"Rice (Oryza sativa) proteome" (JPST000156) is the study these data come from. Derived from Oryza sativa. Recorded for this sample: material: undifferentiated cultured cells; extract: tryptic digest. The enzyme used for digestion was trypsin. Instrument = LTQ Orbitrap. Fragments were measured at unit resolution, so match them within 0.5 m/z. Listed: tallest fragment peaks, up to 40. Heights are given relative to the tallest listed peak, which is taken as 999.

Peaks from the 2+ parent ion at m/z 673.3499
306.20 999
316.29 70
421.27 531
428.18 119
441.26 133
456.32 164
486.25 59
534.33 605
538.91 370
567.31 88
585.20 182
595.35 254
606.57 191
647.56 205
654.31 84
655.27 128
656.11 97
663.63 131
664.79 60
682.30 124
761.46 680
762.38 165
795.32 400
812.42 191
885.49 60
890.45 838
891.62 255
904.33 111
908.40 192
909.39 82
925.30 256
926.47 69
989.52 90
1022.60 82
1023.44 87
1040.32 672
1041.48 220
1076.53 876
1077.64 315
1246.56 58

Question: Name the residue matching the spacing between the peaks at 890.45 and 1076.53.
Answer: The interval measures 186.08 and matches tryptophan (W), residue mass 186.08.

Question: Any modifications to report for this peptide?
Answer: No reportable modification.

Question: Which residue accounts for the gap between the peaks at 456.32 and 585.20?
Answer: That is a gap of 128.88, so it matches glutamate (E) (residue mass 129.04).

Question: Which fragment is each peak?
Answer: [(306.20, "y2"), (1076.53, "y8"), (890.45, "y7"), (761.46, "y6"), (534.33, "y4"), (421.27, "y3"), (538.91, "y8(2+)"), (1077.64, "y8 13C"), (891.62, "y7 13C"), (595.35, "y9(2+)"), (647.56, "y5"), (812.42, "b7"), (585.20, "b5"), (762.38, "y6 13C"), (456.32, "b4"), (682.30, "b6-NH3"), (567.31, "b5-H2O"), (1023.44, "b9-NH3"), (1022.60, "b9-H2O"), (1246.56, "y10")]

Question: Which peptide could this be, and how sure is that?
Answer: VGIWENIIDMR
Probability correct: 0.99

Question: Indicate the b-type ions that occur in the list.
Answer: b4, b5 and b7.

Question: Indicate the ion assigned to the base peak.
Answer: The peak at m/z 306.20 is y2: the last 2 residues (MR), charge 1+.

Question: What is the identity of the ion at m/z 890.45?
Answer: The identity of the m/z 890.45 peak is y7: the last 7 residues (ENIIDMR), charge 1+.